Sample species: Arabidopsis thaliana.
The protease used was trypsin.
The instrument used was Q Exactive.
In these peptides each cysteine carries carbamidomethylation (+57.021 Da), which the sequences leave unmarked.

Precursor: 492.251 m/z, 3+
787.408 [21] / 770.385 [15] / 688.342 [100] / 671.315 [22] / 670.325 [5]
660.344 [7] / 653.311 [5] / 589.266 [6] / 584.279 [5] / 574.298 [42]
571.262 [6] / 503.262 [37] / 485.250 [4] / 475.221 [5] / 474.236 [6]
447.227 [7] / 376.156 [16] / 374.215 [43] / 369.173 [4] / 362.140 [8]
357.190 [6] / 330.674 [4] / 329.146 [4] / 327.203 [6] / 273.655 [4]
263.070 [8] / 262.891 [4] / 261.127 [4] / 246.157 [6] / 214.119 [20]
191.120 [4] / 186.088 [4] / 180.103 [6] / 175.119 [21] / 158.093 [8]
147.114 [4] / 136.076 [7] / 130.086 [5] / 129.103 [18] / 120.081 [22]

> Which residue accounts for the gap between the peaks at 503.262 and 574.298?
Spacing 71.036 -> alanine (A), residue mass 71.037.

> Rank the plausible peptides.
1. GGVIM[+15.9949]DVVNAEQAR, 99%

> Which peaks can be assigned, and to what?
688.342 b7; 374.215 y3; 574.298 y5; 503.262 y4; 671.315 y6-NH3; 787.408 b8; 175.119 y1; 214.119 b3; 376.156 int. IM[+15.9949]D; 770.385 y7-NH3; 158.093 y1-NH3; 263.070 int. M[+15.9949]D; 362.140 int. M[+15.9949]DV; 660.344 a7; 246.157 y2; 327.203 b4; 357.190 y3-NH3; 474.236 b5; 589.266 b6; 571.262 b6-H2O; 670.325 b7-H2O; 475.221 int. VIM[+15.9949]D; 485.250 y4-H2O; 261.127 int. IM[+15.9949]; 186.088 int. NA; 329.146 int. AEQ

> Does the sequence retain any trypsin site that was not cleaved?
No missed sites.

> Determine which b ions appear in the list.
b3, b4, b5, b6, b7 and b8.